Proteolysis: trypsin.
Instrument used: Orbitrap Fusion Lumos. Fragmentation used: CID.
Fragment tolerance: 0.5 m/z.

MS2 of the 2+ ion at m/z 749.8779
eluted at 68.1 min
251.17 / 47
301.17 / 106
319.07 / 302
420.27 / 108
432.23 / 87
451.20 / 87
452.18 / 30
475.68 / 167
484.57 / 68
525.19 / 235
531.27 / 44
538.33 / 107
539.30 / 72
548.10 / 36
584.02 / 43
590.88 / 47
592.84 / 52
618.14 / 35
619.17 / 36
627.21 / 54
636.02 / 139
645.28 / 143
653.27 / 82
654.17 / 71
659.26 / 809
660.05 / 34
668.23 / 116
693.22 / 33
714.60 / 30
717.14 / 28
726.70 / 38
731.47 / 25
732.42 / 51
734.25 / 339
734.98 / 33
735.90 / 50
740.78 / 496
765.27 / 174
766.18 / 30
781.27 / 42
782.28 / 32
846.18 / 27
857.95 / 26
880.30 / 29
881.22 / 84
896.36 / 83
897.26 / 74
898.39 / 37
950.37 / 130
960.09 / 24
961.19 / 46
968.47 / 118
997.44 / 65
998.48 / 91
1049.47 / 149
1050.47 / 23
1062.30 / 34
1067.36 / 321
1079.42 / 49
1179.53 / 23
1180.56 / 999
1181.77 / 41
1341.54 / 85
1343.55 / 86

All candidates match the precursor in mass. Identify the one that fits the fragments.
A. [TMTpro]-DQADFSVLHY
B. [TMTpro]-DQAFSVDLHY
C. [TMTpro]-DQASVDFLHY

Option A: [TMTpro]-DQADFSVLHY.

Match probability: 0.99
Ions assigned: y2 (319.07) | b1 (420.27) | y3 (432.23) | b2 (548.10) | y5 (618.14) | b3 (619.17) | b9++ (659.26) | b4-NH3 (717.14) | b4 (734.25) | precursor-H2O++ (740.78) | y6 (765.27) | y6 M+1 (766.18) | y7 (880.30) | b5 (881.22) | b6-H2O (950.37) | b6 (968.47) | b7-H2O (1049.47) | b7 (1067.36) | y9 (1079.42) | b8 (1180.56)